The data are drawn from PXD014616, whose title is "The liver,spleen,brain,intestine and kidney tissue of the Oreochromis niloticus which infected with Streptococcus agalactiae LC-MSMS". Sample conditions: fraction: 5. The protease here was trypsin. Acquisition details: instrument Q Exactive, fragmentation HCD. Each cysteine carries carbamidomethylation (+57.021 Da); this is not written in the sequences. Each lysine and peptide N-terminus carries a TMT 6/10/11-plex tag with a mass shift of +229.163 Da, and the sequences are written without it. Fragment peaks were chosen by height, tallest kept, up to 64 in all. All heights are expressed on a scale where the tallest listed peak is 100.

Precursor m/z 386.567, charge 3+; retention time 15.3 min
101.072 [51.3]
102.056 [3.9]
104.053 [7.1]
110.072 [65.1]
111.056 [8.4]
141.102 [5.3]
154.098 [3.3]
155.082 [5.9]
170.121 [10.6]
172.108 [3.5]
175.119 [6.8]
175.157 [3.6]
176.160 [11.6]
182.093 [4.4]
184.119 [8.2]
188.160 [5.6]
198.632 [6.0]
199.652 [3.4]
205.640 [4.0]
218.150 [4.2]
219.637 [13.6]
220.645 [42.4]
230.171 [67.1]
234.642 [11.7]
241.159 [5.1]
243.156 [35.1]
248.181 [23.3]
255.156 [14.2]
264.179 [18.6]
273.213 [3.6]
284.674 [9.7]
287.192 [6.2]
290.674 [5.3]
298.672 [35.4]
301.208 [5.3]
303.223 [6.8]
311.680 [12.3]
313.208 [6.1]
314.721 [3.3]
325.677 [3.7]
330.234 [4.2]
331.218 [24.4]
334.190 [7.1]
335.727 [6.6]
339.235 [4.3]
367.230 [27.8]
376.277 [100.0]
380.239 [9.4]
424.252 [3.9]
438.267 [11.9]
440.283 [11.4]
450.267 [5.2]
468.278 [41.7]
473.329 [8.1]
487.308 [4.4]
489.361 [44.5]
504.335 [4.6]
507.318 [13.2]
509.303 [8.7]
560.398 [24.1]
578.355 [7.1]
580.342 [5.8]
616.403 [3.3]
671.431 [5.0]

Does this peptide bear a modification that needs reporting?
Nope.

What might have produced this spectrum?
1. HAAAAMK, 99%

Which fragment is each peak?
104.053 = imm. M, 110.072 = imm. H, 184.119 = b1(2+), 219.637 = b2(2+), 230.171 = whole tag, 255.156 = b3(2+), 290.674 = b4(2+), 339.235 = a1, 367.230 = b1, 376.277 = y1, 438.267 = b2, 507.318 = y2, 509.303 = b3, 578.355 = y3, 580.342 = b4